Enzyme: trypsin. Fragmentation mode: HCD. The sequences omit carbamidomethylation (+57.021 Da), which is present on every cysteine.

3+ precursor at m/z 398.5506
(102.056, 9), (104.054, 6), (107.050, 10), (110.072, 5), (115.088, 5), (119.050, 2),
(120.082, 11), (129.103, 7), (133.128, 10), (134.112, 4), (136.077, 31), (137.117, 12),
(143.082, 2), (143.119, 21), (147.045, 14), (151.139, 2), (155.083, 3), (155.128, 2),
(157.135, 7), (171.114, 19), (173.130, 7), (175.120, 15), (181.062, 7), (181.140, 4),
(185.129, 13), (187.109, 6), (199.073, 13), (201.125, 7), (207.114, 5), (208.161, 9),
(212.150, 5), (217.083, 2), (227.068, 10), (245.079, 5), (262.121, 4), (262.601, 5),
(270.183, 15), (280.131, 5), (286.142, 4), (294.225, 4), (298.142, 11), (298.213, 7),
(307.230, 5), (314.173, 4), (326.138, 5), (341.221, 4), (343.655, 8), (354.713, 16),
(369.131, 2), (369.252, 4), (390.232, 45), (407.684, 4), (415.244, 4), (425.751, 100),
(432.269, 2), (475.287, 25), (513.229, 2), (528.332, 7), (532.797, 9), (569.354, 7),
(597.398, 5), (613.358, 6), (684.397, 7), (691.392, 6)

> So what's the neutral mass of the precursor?
1192.630 Da, which is the difference m/z − 1.00728 multiplied by 3.

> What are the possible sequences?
{"EDVAAYITRR": "99%"}

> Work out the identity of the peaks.
102.056 [a1], 115.088 [internal-AA-CO], 136.077 [imm. Y], 143.082 [internal-AA], 143.119 [internal-VA-CO], 171.114 [internal-VA], 175.120 [y1], 217.083 [a2], 227.068 [b2-H2O], 245.079 [b2], 286.142 [internal-DVA], 326.138 [b3-H2O], 354.713 [y5++], 390.232 [y6++], 415.244 [y3-NH3], 425.751 [y7++], 432.269 [y3], 475.287 [y8++], 528.332 [y4-NH3], 532.797 [y9++], 691.392 [y5-NH3]

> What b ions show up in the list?
b2.

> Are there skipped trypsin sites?
Number missed: 1, directly after R9.